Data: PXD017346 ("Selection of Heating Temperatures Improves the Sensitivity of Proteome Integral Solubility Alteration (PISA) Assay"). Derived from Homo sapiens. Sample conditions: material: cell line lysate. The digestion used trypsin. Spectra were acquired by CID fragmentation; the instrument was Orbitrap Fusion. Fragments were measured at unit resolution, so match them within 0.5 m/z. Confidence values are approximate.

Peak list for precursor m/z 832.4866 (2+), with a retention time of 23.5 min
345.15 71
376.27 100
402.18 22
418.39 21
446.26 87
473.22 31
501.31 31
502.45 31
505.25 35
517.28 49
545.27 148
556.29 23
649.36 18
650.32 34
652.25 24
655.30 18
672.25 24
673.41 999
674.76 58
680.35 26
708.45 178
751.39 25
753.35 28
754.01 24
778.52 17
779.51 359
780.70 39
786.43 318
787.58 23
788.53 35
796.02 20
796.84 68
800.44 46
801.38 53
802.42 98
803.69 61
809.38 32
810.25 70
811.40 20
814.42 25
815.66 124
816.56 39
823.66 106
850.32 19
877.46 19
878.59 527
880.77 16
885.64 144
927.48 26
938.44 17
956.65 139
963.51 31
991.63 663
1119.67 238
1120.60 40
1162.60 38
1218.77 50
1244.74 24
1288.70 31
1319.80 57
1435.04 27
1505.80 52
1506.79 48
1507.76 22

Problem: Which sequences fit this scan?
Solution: [TMT6plex]-DTVYAVIPAEK[TMT6plex]
How sure: high, 99%

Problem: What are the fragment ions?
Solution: [(345.15, "b1+"), (376.27, "y1+"), (418.39, "a2+"), (446.26, "b2+"), (505.25, "y2+"), (517.28, "a3+"), (545.27, "b3+"), (673.41, "y4+"), (680.35, "a4+"), (708.45, "b4+"), (779.51, "b5+"), (780.70, "b5+ M+1"), (786.43, "y5+"), (787.58, "y5+ M+1"), (823.66, "parent-H2O++"), (878.59, "b6+"), (885.64, "y6+"), (956.65, "y7+"), (991.63, "b7+"), (1119.67, "y8+"), (1120.60, "y8+ M+1"), (1218.77, "y9+"), (1288.70, "b10+"), (1319.80, "y10+")]

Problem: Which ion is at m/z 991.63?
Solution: The m/z 991.63 peak is b7+, meaning the first 7 residues (DTVYAVI), charge 1+.

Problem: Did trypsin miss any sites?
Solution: No missed sites.